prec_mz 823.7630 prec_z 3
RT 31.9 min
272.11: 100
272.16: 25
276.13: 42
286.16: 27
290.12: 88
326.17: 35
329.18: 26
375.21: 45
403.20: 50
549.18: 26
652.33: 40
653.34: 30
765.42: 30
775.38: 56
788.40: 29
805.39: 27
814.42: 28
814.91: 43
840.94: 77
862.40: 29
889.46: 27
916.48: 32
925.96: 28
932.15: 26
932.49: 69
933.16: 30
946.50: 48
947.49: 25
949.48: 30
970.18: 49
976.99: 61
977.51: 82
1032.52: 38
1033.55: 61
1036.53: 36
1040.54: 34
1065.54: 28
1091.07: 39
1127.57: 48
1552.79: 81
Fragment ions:
- y5, 652.33
- y6, 765.42
- y8, 1040.54
- y9, 1127.57
- y14, 1552.79
- y19(2+), 1033.55
- b3, 290.12
- b4, 403.20
- b8, 788.40
- b9, 916.48
- b3-H2O, 272.11
- a4, 375.21
- int. FQ, 276.13
- int. GASL, 329.18
Match: MSALLGNTKPGASLSFQLYQDVK at M+1
Reliability: very likely
Lower-ranked matches: nothing close
Modifications: none; Chemical formula: C110H178N28O34S; Intensity explained: 41%; Precursor neutral mass: 2468.267 Da (M+1 peak); Residues the ladder does not order: M1-A3, L5-T8, P10-L14, F16-Q17, Y19-K23

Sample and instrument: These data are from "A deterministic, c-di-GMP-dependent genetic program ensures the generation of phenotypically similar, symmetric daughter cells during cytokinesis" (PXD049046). The material is from Myxococcus xanthus. Experimental condition: material: cells; treatment: biotin 100 µM and cephalexin 35 µg/ml; time: 4 h; medium: 1% CTT liquid medium; extract: streptavidin enrichment of biotinylated proteins, on-bead tryptic digest. Peptides were generated by digestion with trypsin. Fragmentation by HCD; spectra measured on Orbitrap Exploris 480.